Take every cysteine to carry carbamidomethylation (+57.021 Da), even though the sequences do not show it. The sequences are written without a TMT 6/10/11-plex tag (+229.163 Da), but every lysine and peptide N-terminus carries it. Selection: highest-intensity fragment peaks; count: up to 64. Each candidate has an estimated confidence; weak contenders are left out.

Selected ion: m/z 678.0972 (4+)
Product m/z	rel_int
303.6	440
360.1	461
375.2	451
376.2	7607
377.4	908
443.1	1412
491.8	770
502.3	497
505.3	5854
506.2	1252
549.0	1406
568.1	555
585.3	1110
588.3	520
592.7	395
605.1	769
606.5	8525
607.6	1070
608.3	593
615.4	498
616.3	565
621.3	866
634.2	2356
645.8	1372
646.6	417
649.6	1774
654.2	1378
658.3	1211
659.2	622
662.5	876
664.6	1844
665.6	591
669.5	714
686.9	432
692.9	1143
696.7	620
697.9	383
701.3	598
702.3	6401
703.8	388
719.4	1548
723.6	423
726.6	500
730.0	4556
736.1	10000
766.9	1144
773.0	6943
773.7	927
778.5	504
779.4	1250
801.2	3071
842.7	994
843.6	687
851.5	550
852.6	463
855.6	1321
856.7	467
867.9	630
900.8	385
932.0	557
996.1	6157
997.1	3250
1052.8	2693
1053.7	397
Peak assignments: 376.2 is y1 +K, 505.3 is y2 +E, 606.5 is y3 +T, 719.4 is y4 +I, 662.5 is b7(2+), 801.2 is b10(2+) +GGY, 851.5 is b11(2+) +T, 996.1 is b13(2+) +CE, 1052.8 is b14(2+) +I, 588.3 is y3-H2O, 855.6 is y13-H2O(2+), 443.1 is b4-H3PO4(2+), 506.2 is y2+i, 607.6 is y3+i
Proposed peptide: TIKT(+79.97)PEDGGYTCEITEK
Reliability: favoured, 70%
Alternative assignments: T(+79.97)IKTPEDGGYTCEITEK [outside chance, 20%]
The peaks do not settle the modification site.

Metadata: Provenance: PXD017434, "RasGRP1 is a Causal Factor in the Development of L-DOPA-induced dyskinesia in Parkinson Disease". The analysed material came from Mus musculus. The sample: material: striatum; treatment: L-DOPA; extract: phosphopeptide enrichment (Fe-NTA). The proteins underwent trypsin digestion. Acquisition details: instrument Orbitrap Fusion, fragmentation CID. Expect fragment mass errors of up to 0.5 m/z.